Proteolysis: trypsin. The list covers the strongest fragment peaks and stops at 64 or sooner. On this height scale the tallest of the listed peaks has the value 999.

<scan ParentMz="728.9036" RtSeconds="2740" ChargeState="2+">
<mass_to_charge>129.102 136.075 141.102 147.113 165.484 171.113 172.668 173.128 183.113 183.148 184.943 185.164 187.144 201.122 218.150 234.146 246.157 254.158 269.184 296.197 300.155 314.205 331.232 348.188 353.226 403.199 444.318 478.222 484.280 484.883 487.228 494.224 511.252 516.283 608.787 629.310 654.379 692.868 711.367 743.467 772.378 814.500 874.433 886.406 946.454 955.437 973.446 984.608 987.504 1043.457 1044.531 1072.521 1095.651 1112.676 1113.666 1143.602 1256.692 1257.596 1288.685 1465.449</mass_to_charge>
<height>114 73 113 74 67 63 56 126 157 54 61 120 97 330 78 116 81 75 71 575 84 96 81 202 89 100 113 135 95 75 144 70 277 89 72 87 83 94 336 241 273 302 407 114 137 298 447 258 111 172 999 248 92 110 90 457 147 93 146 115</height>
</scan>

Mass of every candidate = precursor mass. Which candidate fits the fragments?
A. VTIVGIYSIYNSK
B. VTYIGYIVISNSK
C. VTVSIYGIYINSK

Candidate A, VTIVGIYSIYNSK. b and y ions matched: 12 for A, 5 for B and 5 for C.

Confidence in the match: secure
Annotation: y1-18 129.102, imm Y 136.075, y1 147.113, GI internal 171.113, a2 173.128, b2-18 183.113, b2 201.122, y2 234.146, b3-18 296.197, b3 314.205, y3 348.188, y4-17 494.224, y4 511.252, y6 711.367, y7 874.433, y8 987.504, y9 1044.531, y10 1143.602, y11 1256.692
Another precursor seems to contribute: RPQFGADNSVQGIAGIELLAK/3 at m/z 728.73, with y2 218.150, y3 331.232, y4 444.318, y7 743.467, b7 772.378, y8 814.500, b9 973.446, y10 984.608, b10 1072.521, b12 1257.596